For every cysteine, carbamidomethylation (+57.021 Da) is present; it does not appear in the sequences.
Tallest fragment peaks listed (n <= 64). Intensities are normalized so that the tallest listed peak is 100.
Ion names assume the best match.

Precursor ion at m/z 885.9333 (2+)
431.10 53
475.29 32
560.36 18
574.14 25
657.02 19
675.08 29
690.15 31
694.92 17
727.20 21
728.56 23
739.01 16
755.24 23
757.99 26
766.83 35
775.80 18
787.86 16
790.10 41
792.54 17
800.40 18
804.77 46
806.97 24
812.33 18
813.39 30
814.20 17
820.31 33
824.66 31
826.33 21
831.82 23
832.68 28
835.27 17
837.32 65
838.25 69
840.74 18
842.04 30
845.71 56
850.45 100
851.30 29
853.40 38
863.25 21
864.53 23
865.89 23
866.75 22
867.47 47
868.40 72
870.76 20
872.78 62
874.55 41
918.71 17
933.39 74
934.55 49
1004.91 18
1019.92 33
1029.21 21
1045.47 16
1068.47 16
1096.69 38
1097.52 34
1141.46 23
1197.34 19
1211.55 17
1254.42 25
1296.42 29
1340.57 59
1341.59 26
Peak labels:
- y4, 475.29
- y5 +V, 574.14
- y8 +PYV, 933.39
- y9 +Y, 1096.69
- y10 +D, 1211.55
- y11 +E, 1340.57
- b4, 431.10
- b5 +E, 560.36
- b6 +D, 675.08
- b7 +Y, 838.25
- b10 +PYV, 1197.34
- b11 +V, 1296.42
- y8 13C, 934.55
- y11 13C, 1341.59
Peptide: DAMIEDYPYVVSIQK
Estimated confidence: almost certain
Lower-ranked matches: none close
Formula: C80H123N17O26S; Mass error: -1.4 ppm; Intensity explained: 27%

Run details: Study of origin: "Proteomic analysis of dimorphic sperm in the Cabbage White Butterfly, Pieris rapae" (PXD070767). Species of origin: Pieris rapae rapae. Sample conditions: health: wild-caught adult male. Cleaved with trypsin. For these measurements the instrument was Orbitrap Fusion Lumos and fragmentation was done by CID. The fragment scans are low resolution (about ±0.5 m/z).